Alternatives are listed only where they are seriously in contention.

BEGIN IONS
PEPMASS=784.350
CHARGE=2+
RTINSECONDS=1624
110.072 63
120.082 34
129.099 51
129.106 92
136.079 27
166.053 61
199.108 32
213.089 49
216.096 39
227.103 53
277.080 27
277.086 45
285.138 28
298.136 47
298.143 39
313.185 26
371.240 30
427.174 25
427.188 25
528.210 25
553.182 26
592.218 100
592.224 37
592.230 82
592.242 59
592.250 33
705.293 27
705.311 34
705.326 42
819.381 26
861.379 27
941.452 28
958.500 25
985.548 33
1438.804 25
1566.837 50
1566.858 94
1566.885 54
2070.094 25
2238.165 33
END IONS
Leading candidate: TNDSQLGFLPEAEM[Oxidation], probability 90%
PTMs: oxidation on M14
Chemical formula: C66H102N16O26S
Matched intensity: 19%
Bonds covered: 4 of 13
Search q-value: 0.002
Source protein: High affinity cationic amino acid transporter 1 (SLC7A1, P30825)
Location: 461-474
Protein's organism: Homo sapiens
Measured neutral mass: 1566.685 Da
Order taken from the database: T1-N2, D3-F8, P10-E13
Peak identities: 166.053 y1, 592.230 y5, 705.311 y6, 216.096 b2, 277.086 y2-H2O, 528.210 b5-H2O, 120.082 imm. F

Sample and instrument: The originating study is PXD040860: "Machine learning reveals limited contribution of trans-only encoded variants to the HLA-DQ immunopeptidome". Biological source: Homo sapiens. Conditions of this sample: run type: fraction series; strain: IHW09084; material: HLA-homozygous B lymphoblastoid cells; medium: RPMI with 15% fetal bovine serum and sodium pyruvate; extract: HLA-DQ-bound peptides (SPVL3 antibody affinity eluate); fraction: RP-HPLC fraction 24. A protease was not used on the sample before the peptides were measured. Spectra from TripleTOF 5600.